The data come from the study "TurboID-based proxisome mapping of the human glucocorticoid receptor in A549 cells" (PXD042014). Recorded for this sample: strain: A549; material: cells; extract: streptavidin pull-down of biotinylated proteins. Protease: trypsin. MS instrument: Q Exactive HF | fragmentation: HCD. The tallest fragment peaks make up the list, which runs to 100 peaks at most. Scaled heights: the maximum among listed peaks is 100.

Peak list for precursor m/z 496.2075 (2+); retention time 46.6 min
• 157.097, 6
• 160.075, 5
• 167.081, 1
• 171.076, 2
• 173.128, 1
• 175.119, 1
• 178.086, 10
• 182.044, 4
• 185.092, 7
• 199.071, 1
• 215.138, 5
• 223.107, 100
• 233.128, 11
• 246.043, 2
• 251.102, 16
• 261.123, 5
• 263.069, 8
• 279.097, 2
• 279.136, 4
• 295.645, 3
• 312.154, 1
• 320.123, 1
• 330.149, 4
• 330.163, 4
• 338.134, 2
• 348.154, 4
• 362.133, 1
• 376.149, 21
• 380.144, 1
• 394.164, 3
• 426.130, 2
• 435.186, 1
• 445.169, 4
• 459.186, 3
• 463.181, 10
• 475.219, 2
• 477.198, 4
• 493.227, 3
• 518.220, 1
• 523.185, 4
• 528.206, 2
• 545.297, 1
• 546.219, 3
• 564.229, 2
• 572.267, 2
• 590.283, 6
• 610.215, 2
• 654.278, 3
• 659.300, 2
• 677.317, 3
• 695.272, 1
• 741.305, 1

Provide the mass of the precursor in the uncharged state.
990.400 Da. Working: subtract the proton mass 1.00728 from the m/z, then multiply by 2.

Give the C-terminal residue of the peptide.
L/I, leucine or isoleucine.

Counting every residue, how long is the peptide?
Its length is 8 residues.

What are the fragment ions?
y2 at 279.136; y3 at 394.164; y5 at 654.278; y6 at 741.305; b2 at 251.102; b3 at 338.134; b4 at 435.186; y2-64 at 215.138; y3-64 at 330.163; y3-18 at 376.149; y4-64 at 493.227; y5-64 at 590.283; y6-64 at 677.317; b3-18 at 320.123; a2 at 223.107; internal SP-28 at 157.097; internal SP-18 at 167.081; internal SP at 185.092; internal PY-28 at 233.128; internal PY at 261.123; internal DM(ox) at 263.069; internal YD at 279.097; internal YSP at 348.154; internal YDM(ox) at 426.130; internal SPYD at 463.181; internal PYDM(ox) at 523.185

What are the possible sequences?
SYSPYDM(ox)L (confidence 0.98)

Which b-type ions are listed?
b2, b3 and b4.

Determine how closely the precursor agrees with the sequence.
Compared with the calculated m/z (496.2075), the error amounts to 0.0 ppm.

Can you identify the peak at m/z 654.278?
m/z 654.278 is labelled y5, which refers to the last 5 residues (PYDML), charge 1+.